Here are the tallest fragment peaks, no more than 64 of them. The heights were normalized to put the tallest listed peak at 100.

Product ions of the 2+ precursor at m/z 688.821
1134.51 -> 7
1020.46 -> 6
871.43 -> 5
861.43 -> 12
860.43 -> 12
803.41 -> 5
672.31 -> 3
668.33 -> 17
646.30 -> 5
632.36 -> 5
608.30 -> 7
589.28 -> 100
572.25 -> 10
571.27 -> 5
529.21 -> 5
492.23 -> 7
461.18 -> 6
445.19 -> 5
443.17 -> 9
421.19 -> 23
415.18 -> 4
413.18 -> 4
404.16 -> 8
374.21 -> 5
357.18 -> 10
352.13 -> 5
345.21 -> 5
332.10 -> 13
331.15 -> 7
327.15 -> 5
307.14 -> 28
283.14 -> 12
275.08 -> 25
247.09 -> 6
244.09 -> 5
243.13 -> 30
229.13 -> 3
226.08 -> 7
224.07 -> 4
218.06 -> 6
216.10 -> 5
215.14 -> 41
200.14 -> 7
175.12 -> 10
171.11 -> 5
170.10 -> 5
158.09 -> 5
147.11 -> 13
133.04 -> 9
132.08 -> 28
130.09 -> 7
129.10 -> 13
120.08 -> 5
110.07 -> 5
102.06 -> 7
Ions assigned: y5 (589.28); a2 (215.14); b2 (243.13); y2 (307.14); internal NC[Carbamidomethyl] (275.08); y3 (421.19); internal NC[Carbamidomethyl]G (332.10); y1 (147.11); y1-H2O (129.10); y8 isotope (861.43); y8 (860.43); internal PAN (283.14); y5-NH3 (572.25); b3 (357.18); immonium C(cam) (133.04); internal PANC[Carbamidomethyl] (443.17); y3-NH3 (404.16); y4 (492.23); internal C[Carbamidomethyl]GL (331.15); immonium E (102.06); y10 (1134.51); y1-NH3 (130.09); internal EN-H2O (226.08); internal NC[Carbamidomethyl]-CO (247.09); internal C[Carbamidomethyl]G (218.06); y9 (1020.46); internal NC[Carbamidomethyl]GL (445.19); y7 (803.41); internal GL (171.11); internal EN-CO (216.10); internal EN (244.09)
Sequence: LENC[Carbamidomethyl]GLTPANC[Carbamidomethyl]K [0.99]
Explained intensity: 74%; Backbone bonds with an ion: 9 of 11; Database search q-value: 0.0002

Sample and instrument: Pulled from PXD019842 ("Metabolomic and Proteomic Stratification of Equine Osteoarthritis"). Derived from Equus caballus. Sample details: material: synovial fluid; extract: ProteoMiner depleted. The digesting enzyme was trypsin. MS used: Q Exactive.